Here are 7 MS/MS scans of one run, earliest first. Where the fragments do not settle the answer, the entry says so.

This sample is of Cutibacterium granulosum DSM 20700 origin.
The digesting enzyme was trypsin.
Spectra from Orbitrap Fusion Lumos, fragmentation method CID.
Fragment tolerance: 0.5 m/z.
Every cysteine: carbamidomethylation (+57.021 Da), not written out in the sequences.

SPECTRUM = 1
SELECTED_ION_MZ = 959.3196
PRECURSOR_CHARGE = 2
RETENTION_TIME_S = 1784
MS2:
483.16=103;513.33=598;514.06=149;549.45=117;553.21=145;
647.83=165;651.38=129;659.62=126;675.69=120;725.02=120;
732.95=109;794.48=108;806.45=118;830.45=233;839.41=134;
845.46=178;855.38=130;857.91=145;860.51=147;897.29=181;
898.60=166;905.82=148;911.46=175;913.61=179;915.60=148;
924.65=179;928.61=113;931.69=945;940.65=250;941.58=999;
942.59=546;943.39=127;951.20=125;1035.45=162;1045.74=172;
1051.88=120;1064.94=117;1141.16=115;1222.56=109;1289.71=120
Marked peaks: none made
Matches: unknown

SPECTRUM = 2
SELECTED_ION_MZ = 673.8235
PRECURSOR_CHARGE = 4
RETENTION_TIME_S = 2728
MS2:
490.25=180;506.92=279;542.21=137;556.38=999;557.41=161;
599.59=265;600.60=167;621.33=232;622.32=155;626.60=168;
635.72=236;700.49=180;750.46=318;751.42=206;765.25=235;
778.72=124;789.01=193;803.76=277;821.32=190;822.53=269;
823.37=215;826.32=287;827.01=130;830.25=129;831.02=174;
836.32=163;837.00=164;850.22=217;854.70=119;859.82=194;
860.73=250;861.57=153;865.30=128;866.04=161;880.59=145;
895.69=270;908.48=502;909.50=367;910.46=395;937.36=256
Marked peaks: none made
Matches: no confident match

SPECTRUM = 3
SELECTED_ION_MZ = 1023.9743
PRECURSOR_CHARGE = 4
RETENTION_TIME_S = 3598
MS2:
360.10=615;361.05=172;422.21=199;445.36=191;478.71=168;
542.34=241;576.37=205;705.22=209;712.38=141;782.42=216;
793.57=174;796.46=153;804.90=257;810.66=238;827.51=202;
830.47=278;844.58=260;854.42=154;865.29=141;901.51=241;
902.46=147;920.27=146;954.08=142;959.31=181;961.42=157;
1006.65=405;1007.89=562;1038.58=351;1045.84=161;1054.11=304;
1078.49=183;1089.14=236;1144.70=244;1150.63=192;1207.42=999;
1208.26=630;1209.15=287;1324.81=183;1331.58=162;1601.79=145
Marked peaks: none made
Matches: no confident match

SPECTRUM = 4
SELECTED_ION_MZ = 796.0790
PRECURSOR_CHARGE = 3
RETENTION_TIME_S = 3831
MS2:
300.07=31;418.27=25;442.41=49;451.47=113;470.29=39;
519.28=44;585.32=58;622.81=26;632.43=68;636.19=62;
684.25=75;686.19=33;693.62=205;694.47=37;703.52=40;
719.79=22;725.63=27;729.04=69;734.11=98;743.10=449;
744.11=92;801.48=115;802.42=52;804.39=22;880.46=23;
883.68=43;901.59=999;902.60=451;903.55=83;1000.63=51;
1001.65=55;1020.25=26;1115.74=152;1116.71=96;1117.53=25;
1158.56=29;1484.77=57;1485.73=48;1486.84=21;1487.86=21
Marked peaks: none made
Matches: no peptide assigned

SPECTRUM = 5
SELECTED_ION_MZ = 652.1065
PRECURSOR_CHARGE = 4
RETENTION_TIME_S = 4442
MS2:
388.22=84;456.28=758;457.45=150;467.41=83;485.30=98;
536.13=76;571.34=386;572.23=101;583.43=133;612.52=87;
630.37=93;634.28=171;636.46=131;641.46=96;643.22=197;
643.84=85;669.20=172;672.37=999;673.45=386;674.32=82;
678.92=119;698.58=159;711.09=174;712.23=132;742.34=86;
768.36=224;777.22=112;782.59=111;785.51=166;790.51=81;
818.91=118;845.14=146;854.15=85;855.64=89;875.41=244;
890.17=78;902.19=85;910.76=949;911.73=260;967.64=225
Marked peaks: none made
Matches: no peptide assigned

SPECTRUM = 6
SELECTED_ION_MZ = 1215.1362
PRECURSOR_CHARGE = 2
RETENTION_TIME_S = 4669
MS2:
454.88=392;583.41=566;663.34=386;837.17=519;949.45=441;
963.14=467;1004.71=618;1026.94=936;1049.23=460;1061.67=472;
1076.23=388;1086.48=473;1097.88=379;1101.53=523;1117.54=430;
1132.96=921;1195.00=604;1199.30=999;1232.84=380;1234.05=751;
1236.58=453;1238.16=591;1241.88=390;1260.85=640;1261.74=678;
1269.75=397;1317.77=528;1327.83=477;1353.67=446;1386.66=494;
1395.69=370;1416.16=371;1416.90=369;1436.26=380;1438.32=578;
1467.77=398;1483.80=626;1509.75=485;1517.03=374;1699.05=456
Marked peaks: none made
Matches: none found

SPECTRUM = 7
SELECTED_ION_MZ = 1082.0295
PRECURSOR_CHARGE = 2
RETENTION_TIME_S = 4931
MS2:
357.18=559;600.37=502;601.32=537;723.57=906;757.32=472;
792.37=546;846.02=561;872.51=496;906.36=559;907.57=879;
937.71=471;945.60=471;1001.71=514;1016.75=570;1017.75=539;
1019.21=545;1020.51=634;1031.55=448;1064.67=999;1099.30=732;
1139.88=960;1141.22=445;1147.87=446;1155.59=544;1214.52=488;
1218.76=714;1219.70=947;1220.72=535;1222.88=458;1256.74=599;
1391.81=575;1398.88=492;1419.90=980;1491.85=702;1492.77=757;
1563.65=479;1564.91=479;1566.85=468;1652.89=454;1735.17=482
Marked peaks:
723.57	y7
1564.91	y16
Matches:
1) AAHTAFGLDAEGEAVVYAGTGR | 0.40
2) anything else | 0.60